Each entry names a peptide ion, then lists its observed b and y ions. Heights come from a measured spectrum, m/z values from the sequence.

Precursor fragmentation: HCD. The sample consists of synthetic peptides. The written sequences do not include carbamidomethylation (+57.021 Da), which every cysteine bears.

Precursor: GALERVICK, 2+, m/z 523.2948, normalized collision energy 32
129.066 <12> "b2"
147.113 <45> "y1"
242.150 <10> "b3"
264.150 <2> "b5^2"
307.143 <100> "y2"
313.685 <5> "b6^2"
338.202 <4> "y5^2"
370.227 <2> "b7^2"
371.193 <3> "b4"
402.723 <4> "y6^2"
420.228 <12> "y3"
450.242 <3> "b8^2"
459.266 <44> "y7^2"
494.784 <17> "y8^2"
519.296 <6> "y4"
527.294 <23> "b5"
626.362 <36> "b6"
675.397 <12> "y5"
739.446 <91> "b7"
804.440 <25> "y6"
899.477 <27> "b8"
917.524 <29> "y7"

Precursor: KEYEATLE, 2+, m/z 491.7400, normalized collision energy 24
148.060 <100> "y1"
258.145 <2> "b2"
261.145 <40> "y2"
361.671 <6> "b6^2"
362.192 <4> "y3"
418.213 <3> "b7^2"
421.208 <6> "b3"
550.251 <6> "b4"
621.288 <13> "b5"
722.336 <58> "b6"
835.420 <60> "b7"

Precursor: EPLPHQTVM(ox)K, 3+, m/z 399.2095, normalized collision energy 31
147.113 <19> "y1"
294.148 <28> "y2"
380.195 <100> "y6^2"
393.217 <8> "y3"
428.721 <96> "y7^2"
485.263 <8> "y8^2"
494.264 <16> "y4"
622.323 <31> "y5"
759.382 <22> "y6"
856.435 <5> "y7"

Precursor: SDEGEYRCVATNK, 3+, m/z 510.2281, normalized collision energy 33
131.081 <12> "y2^2"
147.113 <21> "y1"
203.066 <66> "b2"
261.156 <24> "y2"
332.109 <5> "b3"
362.203 <17> "y3"
424.724 <8> "y7^2"
433.241 <19> "y4"
506.256 <35> "y8^2"
532.309 <2> "y5"
570.777 <11> "y9^2"
599.288 <96> "y10^2"
663.809 <100> "y11^2"
692.340 <4> "y6"
721.322 <40> "y12^2"

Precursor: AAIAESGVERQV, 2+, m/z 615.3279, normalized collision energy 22
118.086 <2> "y1"
143.081 <10> "b2"
246.145 <26> "y2"
256.166 <83> "b3"
327.203 <59> "b4"
387.709 <1> "y7^2"
402.246 <29> "y3"
452.230 <5> "y8^2"
456.245 <55> "b5"
487.749 <20> "y9^2"
492.759 <16> "b10^2"
531.289 <53> "y4"
543.277 <34> "b6"
544.291 <84> "y10^2"
556.788 <75> "b11^2"
579.809 <6> "y11^2"
600.299 <11> "b7"
630.357 <21> "y5"
687.378 <72> "y6"
699.367 <20> "b8"
774.410 <100> "y7"
828.410 <10> "b9"
903.453 <69> "y8"
974.490 <77> "y9"
984.511 <28> "b10"
1087.574 <7> "y10"
1112.569 <3> "b11"

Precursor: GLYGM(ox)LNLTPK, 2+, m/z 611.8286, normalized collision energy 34
147.113 <16> "y1"
171.113 <21> "b2"
244.166 <100> "y2"
334.176 <4> "b3"
345.213 <47> "y3"
391.198 <5> "b4"
416.733 <5> "y7^2"
458.297 <6> "y4"
526.776 <12> "y9^2"
538.233 <2> "b5"
572.340 <26> "y5"
583.318 <3> "y10^2"
685.424 <37> "y6"
765.360 <1> "b7"
832.460 <20> "y7"
889.481 <92> "y8"
1052.544 <35> "y9"

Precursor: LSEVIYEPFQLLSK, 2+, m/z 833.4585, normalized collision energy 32
147.113 <2> "y1"
201.123 <29> "b2"
234.145 <13> "y2"
330.166 <61> "b3"
347.229 <10> "y3"
416.750 <3> "y7^2"
429.234 <63> "b4"
460.313 <17> "y4"
542.318 <7> "b5"
588.372 <9> "y5"
705.382 <2> "b6"
735.440 <5> "y6"
832.493 <100> "y7"
834.424 <1> "b7"
961.535 <33> "y8"
1124.599 <82> "y9"
1237.683 <43> "y10"
1336.751 <9> "y11"
1465.794 <2> "y12"
1552.826 <1> "y13"

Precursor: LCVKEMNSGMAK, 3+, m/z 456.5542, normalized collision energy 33
147.113 <100> "y1"
218.150 <67> "y2"
247.126 <3> "y5^2"
251.146 <4> "b4^2"
274.122 <49> "b2"
349.190 <16> "y3"
373.190 <6> "b3"
381.188 <3> "b6^2"
406.212 <40> "y4"
438.209 <5> "b7^2"
493.244 <50> "y5"
498.236 <65> "y9^2"
501.285 <5> "b4"
547.770 <22> "y10^2"
607.287 <35> "y6"
627.786 <83> "y11^2"
630.328 <15> "b5"
738.327 <41> "y7"
761.368 <5> "b6"
867.370 <74> "y8"
995.465 <38> "y9"

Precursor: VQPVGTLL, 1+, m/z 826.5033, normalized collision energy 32
228.134 <38> "b2"
245.186 <5> "y2"
325.187 <10> "b3"
403.255 <3> "y4"
424.255 <8> "b4"
481.277 <5> "b5"
502.324 <3> "y5"
582.325 <8> "b6"
599.376 <100> "y6"
695.409 <5> "b7"
727.435 <2> "y7"

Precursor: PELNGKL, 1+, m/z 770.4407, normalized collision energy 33
227.103 <100> "b2"
260.197 <19> "y2"
317.218 <18> "y3"
340.187 <51> "b3"
431.261 <43> "y4"
454.230 <47> "b4"
511.251 <17> "b5"
544.345 <47> "y5"
639.346 <56> "b6"
673.388 <12> "y6"

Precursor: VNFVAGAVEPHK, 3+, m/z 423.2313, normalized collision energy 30
147.113 <6> "y1"
214.119 <32> "b2"
284.172 <16> "y2"
305.171 <4> "y5^2"
340.690 <6> "y6^2"
361.187 <34> "b3"
369.201 <12> "y7^2"
381.224 <84> "y3"
404.719 <22> "y8^2"
454.253 <5> "y9^2"
460.255 <1> "b4"
510.267 <17> "y4"
609.336 <26> "y5"
659.351 <3> "b7"
680.373 <12> "y6"
737.394 <52> "y7"
808.431 <100> "y8"
907.500 <24> "y9"

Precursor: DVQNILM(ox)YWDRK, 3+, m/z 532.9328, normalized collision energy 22
215.103 <18> "b2"
303.214 <2> "y2"
343.161 <4> "b3"
457.204 <2> "b4"
457.713 <2> "y6^2"
514.255 <10> "y7^2"
570.288 <2> "b5"
570.797 <5> "y8^2"
627.819 <35> "y9^2"
691.848 <100> "y10^2"

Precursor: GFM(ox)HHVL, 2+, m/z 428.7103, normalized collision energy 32
132.102 <33> "y1"
205.097 <54> "b2"
231.170 <29> "y2"
253.148 <5> "y4^2"
313.629 <31> "b5^2"
326.665 <23> "y5^2"
352.133 <6> "b3"
363.163 <11> "b6^2"
368.229 <85> "y3"
400.200 <12> "y6^2"
489.191 <21> "b4"
505.288 <42> "y4"
626.250 <100> "b5"
652.324 <34> "y5"
725.319 <8> "b6"

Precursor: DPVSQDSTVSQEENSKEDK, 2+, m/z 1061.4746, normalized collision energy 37
213.087 <100> "b2"
262.140 <13> "y2"
312.155 <77> "b3"
391.182 <23> "y3"
399.187 <34> "b4"
519.277 <23> "y4"
527.246 <28> "b5"
606.309 <30> "y5"
642.273 <24> "b6"
720.352 <31> "y6"
729.305 <8> "b7"
849.395 <32> "y7"
978.437 <37> "y8"
1106.496 <7> "y9"
1193.528 <83> "y10"
1292.596 <19> "y11"
1393.644 <12> "y12"
1480.676 <22> "y13"
1810.794 <11> "y16"